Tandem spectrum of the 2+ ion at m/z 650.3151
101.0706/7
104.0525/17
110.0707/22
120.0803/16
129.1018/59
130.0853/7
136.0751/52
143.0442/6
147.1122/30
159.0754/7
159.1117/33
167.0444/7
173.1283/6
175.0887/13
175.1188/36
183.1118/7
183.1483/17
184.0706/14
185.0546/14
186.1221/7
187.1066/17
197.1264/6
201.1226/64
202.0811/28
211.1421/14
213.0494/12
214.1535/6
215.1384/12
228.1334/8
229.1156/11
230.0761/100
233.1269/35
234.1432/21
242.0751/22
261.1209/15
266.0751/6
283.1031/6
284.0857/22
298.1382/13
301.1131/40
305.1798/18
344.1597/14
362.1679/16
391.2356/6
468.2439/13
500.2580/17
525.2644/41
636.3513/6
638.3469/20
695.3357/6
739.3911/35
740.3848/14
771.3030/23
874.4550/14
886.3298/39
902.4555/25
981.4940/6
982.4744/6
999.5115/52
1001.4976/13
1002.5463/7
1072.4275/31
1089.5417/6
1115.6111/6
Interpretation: NDAPYTLGYASK
Match probability: 99%
Molecular formula: C58H86N14O20
Monoisotopic mass: 1298.6143 Da
Intensity explained: 57%
Cleavages seen: 10 of 11
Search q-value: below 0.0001
Neutral mass: 1298.616 Da
Peak labels: y1-H2O = 129.10; y1-NH3 = 130.09; Y immonium = 136.08; y1 = 147.11; AS internal = 159.08; TL-H2O internal = 197.13; a2 = 202.08; b2-NH3 = 213.05; TL internal = 215.14; b2 = 230.08; PY-CO internal = 233.13; y2 = 234.14; PY internal = 261.12; b3-H2O = 283.10; b3-NH3 = 284.09; b3 = 301.11; y3 = 305.18; PYT-H2O internal = 344.16; PYT internal = 362.17; y4 = 468.24; y9^2 = 500.26; y5 = 525.26; y6 = 638.35; PYTLGY internal = 695.34; y7 = 739.39; y8 = 902.46; y9-H2O = 981.49; y9-NH3 = 982.47; y9 = 999.51

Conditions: Sample source (organism): Mytilus edulis. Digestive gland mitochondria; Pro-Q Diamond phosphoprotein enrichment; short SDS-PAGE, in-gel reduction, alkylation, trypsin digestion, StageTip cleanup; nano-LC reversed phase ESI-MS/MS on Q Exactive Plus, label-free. The sample: material: digestive gland mitochondria; extract: phosphoprotein enrichment; treatment: normoxic control. Protease for the digest: trypsin.